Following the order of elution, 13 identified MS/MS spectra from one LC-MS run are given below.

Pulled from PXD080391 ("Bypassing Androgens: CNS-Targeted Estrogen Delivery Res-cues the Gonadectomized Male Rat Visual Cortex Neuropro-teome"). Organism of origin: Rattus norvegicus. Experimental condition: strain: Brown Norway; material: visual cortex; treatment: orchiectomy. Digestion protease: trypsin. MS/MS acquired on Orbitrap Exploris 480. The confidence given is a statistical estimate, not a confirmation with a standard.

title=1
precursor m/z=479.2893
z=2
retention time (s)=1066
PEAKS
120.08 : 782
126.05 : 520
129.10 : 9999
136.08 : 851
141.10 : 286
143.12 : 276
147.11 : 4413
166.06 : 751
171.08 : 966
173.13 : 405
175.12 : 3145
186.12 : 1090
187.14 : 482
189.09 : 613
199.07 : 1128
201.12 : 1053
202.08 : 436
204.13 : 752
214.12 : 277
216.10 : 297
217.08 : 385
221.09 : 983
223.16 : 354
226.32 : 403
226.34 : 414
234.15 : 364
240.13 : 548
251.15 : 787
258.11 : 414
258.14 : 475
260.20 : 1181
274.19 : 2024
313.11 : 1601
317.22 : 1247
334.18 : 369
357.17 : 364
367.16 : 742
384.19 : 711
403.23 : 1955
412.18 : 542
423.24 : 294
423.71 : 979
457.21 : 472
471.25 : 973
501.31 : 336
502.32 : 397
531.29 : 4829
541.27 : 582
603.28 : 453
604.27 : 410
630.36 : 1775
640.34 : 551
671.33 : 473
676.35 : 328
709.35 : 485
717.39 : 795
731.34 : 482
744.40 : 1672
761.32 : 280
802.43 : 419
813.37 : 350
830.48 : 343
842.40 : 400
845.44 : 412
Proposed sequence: KIAQAEGLK
Match probability: 90%
Protein's organism: Rattus norvegicus
Peak identities:
129.10 → y(1)-H2O
147.11 → y(1)
317.22 → y(3)
260.20 → y(2)

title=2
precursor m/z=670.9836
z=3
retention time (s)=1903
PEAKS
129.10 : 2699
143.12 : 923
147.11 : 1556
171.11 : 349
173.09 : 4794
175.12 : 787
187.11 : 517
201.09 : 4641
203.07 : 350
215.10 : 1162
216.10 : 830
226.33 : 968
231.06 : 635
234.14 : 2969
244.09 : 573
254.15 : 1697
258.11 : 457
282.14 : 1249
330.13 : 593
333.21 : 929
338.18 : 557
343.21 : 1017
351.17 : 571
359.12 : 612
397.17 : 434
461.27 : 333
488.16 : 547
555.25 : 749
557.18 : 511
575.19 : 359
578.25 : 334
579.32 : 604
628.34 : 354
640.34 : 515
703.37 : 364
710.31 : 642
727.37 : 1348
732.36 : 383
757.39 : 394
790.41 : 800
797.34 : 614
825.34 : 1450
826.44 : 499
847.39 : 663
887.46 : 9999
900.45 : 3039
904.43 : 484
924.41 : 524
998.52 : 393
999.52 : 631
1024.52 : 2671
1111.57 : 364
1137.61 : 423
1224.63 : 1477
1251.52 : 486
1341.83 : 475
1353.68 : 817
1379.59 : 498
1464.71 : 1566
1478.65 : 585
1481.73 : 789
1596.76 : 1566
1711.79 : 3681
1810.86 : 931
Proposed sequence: EAVDDQESLHPSNQQVSK
Match probability: 99%
Protein's organism: Rattus norvegicus
Peak identities:
887.46 → y(8)
173.09 → a(2)
201.09 → b(2)
1711.79 → y(15)
234.14 → y(2)
129.10 → y(1)-H2O
1024.52 → y(9)
1464.71 → y(13)-NH3
1596.76 → y(14)
147.11 → y(1)
1224.63 → y(11)
282.14 → b(3)-H2O
215.10 → internal-VD
1810.86 → y(16)
333.21 → y(3)
143.12 → internal-AV-CO
216.10 → internal-DQ-CO
1353.68 → y(12)
790.41 → y(7)
1481.73 → y(13)
555.25 → internal-PSNQQ
847.39 → y(15)-H2O^2
231.06 → internal-DD
359.12 → internal-DDQ
330.13 → internal-VDD
244.09 → internal-DQ
338.18 → internal-SLH
488.16 → internal-DDQE
924.41 → b(17)-NH3^2
187.11 → internal-VS
258.11 → internal-QE
397.17 → b(4)-H2O
1137.61 → y(10)
732.36 → y(13)-H2O^2
703.37 → y(6)
203.07 → internal-DD-CO
171.11 → internal-AV
461.27 → y(4)

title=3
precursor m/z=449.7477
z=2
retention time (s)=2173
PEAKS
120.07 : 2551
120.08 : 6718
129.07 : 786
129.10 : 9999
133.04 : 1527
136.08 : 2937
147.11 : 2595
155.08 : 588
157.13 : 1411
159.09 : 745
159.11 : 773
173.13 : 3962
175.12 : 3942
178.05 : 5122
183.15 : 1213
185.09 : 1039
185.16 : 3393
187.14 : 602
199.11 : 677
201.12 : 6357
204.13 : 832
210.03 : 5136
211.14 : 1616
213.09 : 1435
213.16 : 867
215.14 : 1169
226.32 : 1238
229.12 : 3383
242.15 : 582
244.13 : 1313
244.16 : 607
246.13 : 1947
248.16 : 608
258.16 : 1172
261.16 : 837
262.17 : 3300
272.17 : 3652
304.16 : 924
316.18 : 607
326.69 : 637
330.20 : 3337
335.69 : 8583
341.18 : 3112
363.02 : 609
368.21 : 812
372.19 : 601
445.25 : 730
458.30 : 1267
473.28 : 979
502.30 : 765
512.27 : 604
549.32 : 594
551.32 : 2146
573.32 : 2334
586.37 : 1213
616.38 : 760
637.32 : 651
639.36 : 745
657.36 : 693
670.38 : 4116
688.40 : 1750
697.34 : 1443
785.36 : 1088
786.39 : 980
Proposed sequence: LDPDKPLT
Match probability: 98%
Protein's organism: Rattus norvegicus
Peak identities:
335.69 → y(6)^2
201.12 → a(2)
670.38 → y(6)
229.12 → b(2)
330.20 → y(3)
341.18 → internal-PDK
120.07 → y(1)
573.32 → y(5)
551.32 → internal-PDKPL
458.30 → y(4)
215.14 → y(2)-H2O
326.69 → y(6)-H2O^2

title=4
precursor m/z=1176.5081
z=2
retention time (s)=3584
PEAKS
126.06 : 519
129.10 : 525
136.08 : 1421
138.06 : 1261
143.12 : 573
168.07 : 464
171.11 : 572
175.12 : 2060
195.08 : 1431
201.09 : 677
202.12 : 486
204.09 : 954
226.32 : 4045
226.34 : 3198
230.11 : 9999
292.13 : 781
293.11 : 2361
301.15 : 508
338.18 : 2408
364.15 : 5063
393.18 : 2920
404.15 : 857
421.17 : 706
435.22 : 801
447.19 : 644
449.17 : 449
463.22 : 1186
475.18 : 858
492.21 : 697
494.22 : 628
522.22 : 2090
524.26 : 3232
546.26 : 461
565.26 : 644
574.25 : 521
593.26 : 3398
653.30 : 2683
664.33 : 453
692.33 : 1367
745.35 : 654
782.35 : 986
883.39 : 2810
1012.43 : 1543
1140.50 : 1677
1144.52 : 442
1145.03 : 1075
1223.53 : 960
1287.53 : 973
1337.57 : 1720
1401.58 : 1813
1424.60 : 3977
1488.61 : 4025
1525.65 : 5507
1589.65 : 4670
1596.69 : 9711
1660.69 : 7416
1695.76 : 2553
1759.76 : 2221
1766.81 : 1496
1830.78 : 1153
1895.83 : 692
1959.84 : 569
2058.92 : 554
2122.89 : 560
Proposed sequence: TQYEAVATSNM(ox)QETEEWYR
Match probability: 99%
Protein's organism: Rattus norvegicus
Peak identities:
230.11 → b(2)
1596.69 → y(13)-CH4SO
1660.69 → y(13)
1525.65 → y(12)-CH4SO
364.15 → internal-YEA
1589.65 → y(12)
1488.61 → y(11)
1424.60 → y(11)-CH4SO
593.26 → b(5)
524.26 → y(3)
393.18 → b(3)
883.39 → y(6)
653.30 → y(4)
1695.76 → y(14)-CH4SO
338.18 → y(2)
293.11 → internal-YE
1759.76 → y(14)
522.22 → b(4)
175.12 → y(1)
1401.58 → y(10)
1337.57 → y(10)-CH4SO
1140.50 → y(8)
1012.43 → y(7)
1766.81 → y(15)-CH4SO
136.08 → immonium Y
692.33 → b(6)
463.22 → internal-YEAV
1830.78 → y(15)
782.35 → y(5)
1287.53 → y(9)
1223.53 → y(9)-CH4SO
292.13 → internal-QY
421.17 → internal-QYE
492.21 → internal-QYEA
1895.83 → y(16)-CH4SO
201.09 → internal-EA
745.35 → b(7)-H2O
565.26 → a(5)
494.22 → a(4)
143.12 → internal-AV-CO
171.11 → internal-AV
1959.84 → y(16)
2122.89 → y(17)
202.12 → a(2)
664.33 → a(6)

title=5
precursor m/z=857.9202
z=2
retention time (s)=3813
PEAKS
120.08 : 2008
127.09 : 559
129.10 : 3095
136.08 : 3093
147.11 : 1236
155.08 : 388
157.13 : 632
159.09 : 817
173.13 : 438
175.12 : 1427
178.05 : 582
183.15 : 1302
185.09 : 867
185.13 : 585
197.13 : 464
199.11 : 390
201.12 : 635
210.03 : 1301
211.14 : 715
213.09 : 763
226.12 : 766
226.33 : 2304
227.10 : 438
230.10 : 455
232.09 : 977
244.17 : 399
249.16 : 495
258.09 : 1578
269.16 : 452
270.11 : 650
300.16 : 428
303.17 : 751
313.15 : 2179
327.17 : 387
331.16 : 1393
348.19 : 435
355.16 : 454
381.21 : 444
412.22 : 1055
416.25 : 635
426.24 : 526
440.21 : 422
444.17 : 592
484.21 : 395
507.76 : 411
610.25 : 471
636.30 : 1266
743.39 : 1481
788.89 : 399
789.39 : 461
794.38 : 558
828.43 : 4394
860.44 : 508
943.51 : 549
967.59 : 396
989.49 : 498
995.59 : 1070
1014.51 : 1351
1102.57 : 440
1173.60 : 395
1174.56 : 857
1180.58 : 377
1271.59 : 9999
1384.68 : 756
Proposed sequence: SGSVLPC(cam)WPNSAAAAAR
Match probability: 90%
Protein's organism: Rattus norvegicus
Peak identities:
1271.59 → y(12)
828.43 → y(9)
313.15 → b(4)-H2O
175.12 → y(1)
331.16 → b(4)
1014.51 → y(10)
636.30 → y(12)^2
232.09 → b(3)
159.09 → immonium W
1384.68 → y(13)
303.17 → a(4)
444.17 → internal-PC(cam)W
426.24 → b(5)-H2O
507.76 → y(10)^2

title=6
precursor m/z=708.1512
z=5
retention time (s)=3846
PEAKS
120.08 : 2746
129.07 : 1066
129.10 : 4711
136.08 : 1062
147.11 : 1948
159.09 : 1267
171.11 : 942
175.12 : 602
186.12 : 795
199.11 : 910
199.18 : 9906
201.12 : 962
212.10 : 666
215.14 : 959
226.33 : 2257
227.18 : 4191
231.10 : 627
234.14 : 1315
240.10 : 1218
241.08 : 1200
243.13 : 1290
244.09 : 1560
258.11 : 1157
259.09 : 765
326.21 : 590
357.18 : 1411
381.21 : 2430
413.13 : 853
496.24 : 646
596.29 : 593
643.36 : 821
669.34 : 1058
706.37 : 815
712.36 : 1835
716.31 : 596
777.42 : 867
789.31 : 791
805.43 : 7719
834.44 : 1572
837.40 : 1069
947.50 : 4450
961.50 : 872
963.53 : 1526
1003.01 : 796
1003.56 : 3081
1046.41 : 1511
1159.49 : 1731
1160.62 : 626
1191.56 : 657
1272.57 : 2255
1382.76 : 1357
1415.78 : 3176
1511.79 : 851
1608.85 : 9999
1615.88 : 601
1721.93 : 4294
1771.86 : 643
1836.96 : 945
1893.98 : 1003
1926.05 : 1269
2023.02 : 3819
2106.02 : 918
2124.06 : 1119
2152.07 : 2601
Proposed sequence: LLEQWEKDDDIEEGDLPEHKRPSAPIDFSK
Match probability: 99%
Protein's organism: Rattus norvegicus
Peak identities:
1608.85 → y(14)
199.18 → a(2)
129.10 → y(1)-H2O
947.50 → y(17)^2
1721.93 → y(15)
227.18 → b(2)
2023.02 → y(18)
120.08 → immonium F
2152.07 → y(19)
381.21 → y(3)
1272.57 → b(10)
147.11 → y(1)
1382.76 → y(12)
234.14 → y(2)
243.13 → internal-LE
159.09 → immonium W
240.10 → internal-EQ-H2O
241.08 → internal-EE-H2O
258.11 → internal-EQ
1893.98 → y(17)
215.14 → internal-LE-CO
1836.96 → y(16)
961.50 → y(9)
777.42 → y(7)
1511.79 → y(13)
706.37 → y(6)
1003.01 → y(18)-H2O^2
259.09 → internal-EE
496.24 → y(4)
231.10 → internal-EE-CO

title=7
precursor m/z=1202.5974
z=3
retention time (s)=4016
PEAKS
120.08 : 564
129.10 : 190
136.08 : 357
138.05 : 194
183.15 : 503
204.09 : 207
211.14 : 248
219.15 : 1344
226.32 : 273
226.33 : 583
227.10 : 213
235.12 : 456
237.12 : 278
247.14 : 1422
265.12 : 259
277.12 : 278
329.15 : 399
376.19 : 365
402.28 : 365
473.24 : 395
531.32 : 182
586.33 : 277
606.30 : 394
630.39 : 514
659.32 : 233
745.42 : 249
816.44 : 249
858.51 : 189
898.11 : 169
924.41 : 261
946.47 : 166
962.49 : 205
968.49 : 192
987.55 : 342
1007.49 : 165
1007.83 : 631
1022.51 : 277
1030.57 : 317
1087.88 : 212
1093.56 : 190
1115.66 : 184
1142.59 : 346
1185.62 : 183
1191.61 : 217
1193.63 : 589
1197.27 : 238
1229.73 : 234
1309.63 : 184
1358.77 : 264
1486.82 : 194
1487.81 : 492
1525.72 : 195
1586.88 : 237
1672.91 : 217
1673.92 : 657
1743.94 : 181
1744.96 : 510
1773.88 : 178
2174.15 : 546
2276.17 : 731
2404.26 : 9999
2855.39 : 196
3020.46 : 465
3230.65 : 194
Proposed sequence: VFEPLPHENKPLTLSSYQTDKEKHDELTYF
Match probability: 90%
Protein's organism: Rattus norvegicus
Peak identities:
247.14 → b(2)
219.15 → a(2)
120.08 → immonium F
3020.46 → y(25)
329.15 → y(2)
473.24 → b(4)
606.30 → internal-PHENK
376.19 → b(3)
136.08 → immonium Y
586.33 → b(5)
924.41 → y(7)
1191.61 → b(10)
1525.72 → y(12)
968.49 → b(17)-NH3^2
1309.63 → y(10)
Probably co-isolated: MVNSNLASVEELKEIDVEVRK (2+), giving y(3) 402.28, y(4) 531.32, y(5) 630.39, b(6) 659.32, y(6) 745.42, y(7) 858.51, y(8) 987.55, y(12) 1486.82, y(14) 1672.91, y(15) 1743.94

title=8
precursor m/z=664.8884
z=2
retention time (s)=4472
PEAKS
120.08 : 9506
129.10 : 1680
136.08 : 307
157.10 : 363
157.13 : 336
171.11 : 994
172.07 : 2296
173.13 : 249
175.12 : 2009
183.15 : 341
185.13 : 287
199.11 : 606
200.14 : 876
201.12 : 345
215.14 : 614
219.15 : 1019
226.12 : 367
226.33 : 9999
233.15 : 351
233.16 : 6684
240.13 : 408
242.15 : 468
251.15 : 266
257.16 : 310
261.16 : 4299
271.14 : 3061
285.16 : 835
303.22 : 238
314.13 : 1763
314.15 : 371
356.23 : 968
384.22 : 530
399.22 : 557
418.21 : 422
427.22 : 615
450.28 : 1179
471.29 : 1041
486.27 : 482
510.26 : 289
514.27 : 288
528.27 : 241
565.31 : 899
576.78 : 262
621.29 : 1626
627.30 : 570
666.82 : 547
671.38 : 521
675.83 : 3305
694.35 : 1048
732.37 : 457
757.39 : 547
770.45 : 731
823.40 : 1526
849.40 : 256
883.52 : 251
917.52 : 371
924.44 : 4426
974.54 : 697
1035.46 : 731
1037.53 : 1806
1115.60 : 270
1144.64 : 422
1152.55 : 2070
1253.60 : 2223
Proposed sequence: ALGLGFVSPAQLR
Match probability: 99%
Protein's organism: Rattus norvegicus
Peak identities:
120.08 → immonium F
175.12 → y(1)
770.45 → y(7)
974.54 → y(9)
671.38 → y(6)
242.15 → b(3)
1144.64 → y(11)
917.52 → y(8)
157.13 → a(2)
185.13 → b(2)
Probably co-isolated: LFVGNLPTDITEEDFKR (3+), giving b(2) 261.16, y(2) 303.22, y(3) 450.28, y(4) 565.31, y(5) 694.35, y(6) 823.40, y(7) 924.44, y(8) 1037.53, y(9) 1152.55, y(10) 1253.60

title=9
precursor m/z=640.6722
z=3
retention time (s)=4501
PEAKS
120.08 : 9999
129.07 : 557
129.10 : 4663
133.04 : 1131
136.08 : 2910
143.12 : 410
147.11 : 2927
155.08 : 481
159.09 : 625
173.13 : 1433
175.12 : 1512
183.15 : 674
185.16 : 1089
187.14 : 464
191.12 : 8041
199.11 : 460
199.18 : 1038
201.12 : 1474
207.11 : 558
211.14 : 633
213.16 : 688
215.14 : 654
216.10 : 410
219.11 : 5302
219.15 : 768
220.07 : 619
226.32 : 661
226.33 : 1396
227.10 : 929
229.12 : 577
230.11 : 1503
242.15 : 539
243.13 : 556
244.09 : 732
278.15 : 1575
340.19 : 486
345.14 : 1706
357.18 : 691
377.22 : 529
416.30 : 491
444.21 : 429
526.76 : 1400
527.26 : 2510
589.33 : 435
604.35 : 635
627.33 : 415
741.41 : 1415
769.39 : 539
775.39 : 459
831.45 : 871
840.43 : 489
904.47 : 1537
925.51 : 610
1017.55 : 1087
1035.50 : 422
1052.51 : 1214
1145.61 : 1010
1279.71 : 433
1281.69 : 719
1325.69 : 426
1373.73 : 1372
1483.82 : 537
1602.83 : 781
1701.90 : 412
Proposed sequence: AFVTQDIQLYHNLVMK
Match probability: 99%
Peak identities:
120.08 → immonium F
191.12 → a(2)
219.11 → b(2)
129.10 → y(1)-H2O
147.11 → y(1)
136.08 → immonium Y
345.14 → internal-TQD
278.15 → y(2)
904.47 → y(7)
230.11 → internal-TQ
201.12 → internal-VT
173.13 → internal-VT-CO
741.41 → y(6)
1373.73 → y(11)
185.16 → internal-LV-CO
1017.55 → y(8)
1145.61 → y(9)
1602.83 → y(13)
244.09 → internal-QD
357.18 → internal-QDI
213.16 → internal-LV
604.35 → y(5)
229.12 → internal-DI
242.15 → internal-IQ
377.22 → y(3)
444.21 → internal-VTQD
1701.90 → y(14)
216.10 → internal-QD-CO

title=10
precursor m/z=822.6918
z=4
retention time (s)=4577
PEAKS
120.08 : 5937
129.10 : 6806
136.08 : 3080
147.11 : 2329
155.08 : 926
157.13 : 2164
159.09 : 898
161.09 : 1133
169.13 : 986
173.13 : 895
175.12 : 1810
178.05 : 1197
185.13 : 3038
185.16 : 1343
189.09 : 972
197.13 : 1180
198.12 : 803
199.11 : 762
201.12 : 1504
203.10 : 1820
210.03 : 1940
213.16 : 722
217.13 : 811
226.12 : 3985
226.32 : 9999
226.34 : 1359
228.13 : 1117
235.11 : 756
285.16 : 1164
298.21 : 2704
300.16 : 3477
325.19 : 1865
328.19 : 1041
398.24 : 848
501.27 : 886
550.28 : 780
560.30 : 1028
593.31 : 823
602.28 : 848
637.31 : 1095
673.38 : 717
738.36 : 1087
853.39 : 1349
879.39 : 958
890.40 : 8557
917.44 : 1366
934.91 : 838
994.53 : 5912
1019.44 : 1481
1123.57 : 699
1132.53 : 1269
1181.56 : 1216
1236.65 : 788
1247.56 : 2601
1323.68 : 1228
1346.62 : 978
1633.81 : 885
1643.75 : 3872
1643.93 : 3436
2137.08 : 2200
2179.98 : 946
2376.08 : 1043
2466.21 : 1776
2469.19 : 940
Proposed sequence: TSPQVLGNILKPGTTESGALSLEPSHIGDLQK
Match probability: 90%
Protein's organism: Rattus norvegicus
Peak identities:
129.10 → y(1)-H2O
994.53 → y(9)
147.11 → y(1)
2137.08 → y(21)
1323.68 → y(12)
161.09 → a(2)
328.19 → y(6)-H2O^2
560.30 → y(5)
189.09 → b(2)
1236.65 → y(11)
673.38 → y(6)
1123.57 → y(10)

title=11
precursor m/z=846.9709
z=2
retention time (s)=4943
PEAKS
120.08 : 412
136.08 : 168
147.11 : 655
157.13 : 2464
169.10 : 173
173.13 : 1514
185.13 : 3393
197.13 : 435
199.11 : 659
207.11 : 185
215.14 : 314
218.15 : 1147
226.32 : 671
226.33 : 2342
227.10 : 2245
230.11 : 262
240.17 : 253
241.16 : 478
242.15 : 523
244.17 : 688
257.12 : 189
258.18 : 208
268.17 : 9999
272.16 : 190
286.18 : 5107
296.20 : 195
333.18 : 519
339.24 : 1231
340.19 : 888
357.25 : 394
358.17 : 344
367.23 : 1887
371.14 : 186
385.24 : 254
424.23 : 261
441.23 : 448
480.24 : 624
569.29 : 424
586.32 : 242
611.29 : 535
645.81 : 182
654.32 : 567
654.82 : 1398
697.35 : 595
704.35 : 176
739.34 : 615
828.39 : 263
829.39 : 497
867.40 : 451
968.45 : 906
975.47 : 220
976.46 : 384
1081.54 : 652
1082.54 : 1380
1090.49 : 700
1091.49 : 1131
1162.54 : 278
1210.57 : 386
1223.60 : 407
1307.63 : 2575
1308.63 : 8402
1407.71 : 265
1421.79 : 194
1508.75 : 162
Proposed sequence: RLSAFGEYVAEILPK
Match probability: 90%
Peak identities:
339.24 → y(3)-H2O
244.17 → y(2)
147.11 → y(1)
120.08 → immonium F
1223.60 → b(11)
357.25 → y(3)
385.24 → y(7)^2
136.08 → immonium Y
Probably co-isolated: ALTVPELTQQMFDAK (2+), giving b(2) 185.13, y(2) 218.15, b(3) 286.18, y(3) 333.18, y(4) 480.24, y(5) 611.29, y(6) 739.34, y(7) 867.40, y(8) 968.45, y(9) 1081.54, y(10) 1210.57, y(11) 1307.63

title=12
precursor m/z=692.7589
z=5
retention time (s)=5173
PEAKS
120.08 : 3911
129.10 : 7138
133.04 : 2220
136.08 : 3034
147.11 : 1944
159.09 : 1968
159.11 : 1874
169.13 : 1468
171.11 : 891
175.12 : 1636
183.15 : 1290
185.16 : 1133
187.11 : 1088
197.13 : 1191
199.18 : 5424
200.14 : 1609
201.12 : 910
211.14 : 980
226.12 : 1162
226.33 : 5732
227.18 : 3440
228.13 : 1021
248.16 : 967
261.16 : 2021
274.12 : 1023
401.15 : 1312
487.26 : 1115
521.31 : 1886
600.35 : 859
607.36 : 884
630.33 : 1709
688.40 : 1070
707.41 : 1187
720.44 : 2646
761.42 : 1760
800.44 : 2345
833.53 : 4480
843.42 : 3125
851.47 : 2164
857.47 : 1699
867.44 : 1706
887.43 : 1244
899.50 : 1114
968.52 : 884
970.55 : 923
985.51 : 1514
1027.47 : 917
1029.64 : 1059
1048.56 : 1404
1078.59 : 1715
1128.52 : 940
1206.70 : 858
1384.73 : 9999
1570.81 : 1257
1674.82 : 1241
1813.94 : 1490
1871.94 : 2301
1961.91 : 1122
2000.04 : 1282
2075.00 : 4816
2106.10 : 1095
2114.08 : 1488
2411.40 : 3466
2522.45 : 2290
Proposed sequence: LKDHLLIPVSNSEMEKVDGLLTC(cam)C(cam)SVFINK
Match probability: 90%
Protein's organism: Rattus norvegicus
Peak identities:
129.10 → y(1)-H2O
833.53 → b(7)
120.08 → immonium F
720.44 → b(6)
133.04 → immonium C(cam)
261.16 → y(2)
147.11 → y(1)
521.31 → y(4)
867.44 → y(7)
707.41 → y(6)
2106.10 → b(19)
1029.64 → b(9)
1128.52 → y(9)
1027.47 → y(8)
607.36 → b(5)

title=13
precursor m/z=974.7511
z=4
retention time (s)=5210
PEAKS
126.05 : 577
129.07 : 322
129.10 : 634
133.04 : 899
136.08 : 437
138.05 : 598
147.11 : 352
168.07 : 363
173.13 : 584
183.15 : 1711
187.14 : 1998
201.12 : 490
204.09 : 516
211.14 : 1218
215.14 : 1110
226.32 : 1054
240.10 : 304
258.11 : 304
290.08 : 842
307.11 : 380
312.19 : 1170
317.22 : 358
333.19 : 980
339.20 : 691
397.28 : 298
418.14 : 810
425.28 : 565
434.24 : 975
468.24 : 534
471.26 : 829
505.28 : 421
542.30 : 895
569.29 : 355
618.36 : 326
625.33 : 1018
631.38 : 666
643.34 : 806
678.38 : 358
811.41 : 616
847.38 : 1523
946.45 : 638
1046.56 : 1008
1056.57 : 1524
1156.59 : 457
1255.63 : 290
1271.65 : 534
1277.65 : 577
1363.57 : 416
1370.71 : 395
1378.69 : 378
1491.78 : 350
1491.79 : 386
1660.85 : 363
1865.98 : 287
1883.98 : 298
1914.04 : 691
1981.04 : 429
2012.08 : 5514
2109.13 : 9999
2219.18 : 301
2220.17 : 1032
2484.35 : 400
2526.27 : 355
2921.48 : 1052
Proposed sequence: TLPIPLQETYDVC(cam)EQPPPLNVLTPYRDDGKEGLK
Match probability: 90%
Protein's organism: Rattus norvegicus
Peak identities:
2109.13 → y(19)
2012.08 → y(18)
187.14 → a(2)
183.15 → internal-LP-CO
211.14 → internal-LP
312.19 → b(3)
215.14 → b(2)
2220.17 → y(20)-NH3
1046.56 → y(19)-NH3^2
133.04 → immonium C(cam)
290.08 → internal-C(cam)E
418.14 → internal-C(cam)EQ
339.20 → internal-PLQ
631.38 → y(6)
129.10 → y(1)-H2O
1277.65 → y(11)
425.28 → b(4)
468.24 → internal-PLQE
1271.65 → b(11)
136.08 → immonium Y
1370.71 → b(12)
1378.69 → y(12)
317.22 → y(3)
678.38 → internal-PIPLQE
569.29 → internal-PLQET
2526.27 → y(22)
147.11 → y(1)
1491.78 → y(13)
618.36 → internal-PPPLNV
240.10 → internal-QE-H2O
258.11 → internal-QE
2219.18 → y(20)-H2O
397.28 → a(4)